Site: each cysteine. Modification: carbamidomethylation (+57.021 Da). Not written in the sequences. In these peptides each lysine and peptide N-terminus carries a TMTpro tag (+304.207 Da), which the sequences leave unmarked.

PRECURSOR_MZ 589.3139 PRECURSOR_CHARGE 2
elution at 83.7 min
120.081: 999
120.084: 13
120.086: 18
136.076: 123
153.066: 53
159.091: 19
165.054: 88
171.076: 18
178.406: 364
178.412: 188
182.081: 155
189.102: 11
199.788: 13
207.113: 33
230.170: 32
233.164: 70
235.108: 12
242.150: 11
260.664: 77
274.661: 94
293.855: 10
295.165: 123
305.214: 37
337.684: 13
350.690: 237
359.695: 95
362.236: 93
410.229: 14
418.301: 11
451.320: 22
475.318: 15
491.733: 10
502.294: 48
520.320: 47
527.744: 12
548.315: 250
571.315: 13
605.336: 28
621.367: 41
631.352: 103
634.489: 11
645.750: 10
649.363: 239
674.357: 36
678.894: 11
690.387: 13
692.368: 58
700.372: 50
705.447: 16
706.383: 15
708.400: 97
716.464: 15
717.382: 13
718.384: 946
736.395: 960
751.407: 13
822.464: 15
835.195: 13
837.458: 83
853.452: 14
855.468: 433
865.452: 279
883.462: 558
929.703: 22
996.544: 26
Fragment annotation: {"Imm-F": 120.08, "Imm-Y": 136.08, "Imm-W": 159.09, "y1": 182.08, "int. SF-CO": 207.11, "int. SF": 235.11, "y2": 295.17, "intact tag": 305.21, "b1": 362.24, "a2": 520.32, "b2": 548.32, "a3": 621.37, "b3-H2O": 631.35, "b3": 649.36, "a4": 708.40, "b4-H2O": 718.38, "b4": 736.40, "a5": 855.47, "b5-H2O": 865.45, "b5": 883.46, "b6": 996.54}
Interpretation: GWTSFIY, secure, 99%
Modified residues: only the fixed ones
Formula: C52[13C]7H81N9[15N]2O14
Calculated monoisotopic mass: 1176.6140 Da
Precursor error: -0.6 ppm
Share of listed intensity explained: 74%
Bond coverage: 6 of 6
Observed mass: 1176.613 Da
Termini: one end was not made by the enzyme

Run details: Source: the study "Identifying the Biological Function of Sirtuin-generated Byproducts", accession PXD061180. The sample material stems from Homo sapiens. Sample conditions: strain: HCT116; material: cell lysate; extract: soluble fraction after 48-58 °C heat gradient; multiplexed treatments: water control, O-acetyl-ADP-ribose, ADP-ribose, nicotinamide, NAD, AMP (1 mM each). The proteins underwent trypsin digestion. Mass spectrometer: Orbitrap Fusion Lumos. Fragmentation method: HCD.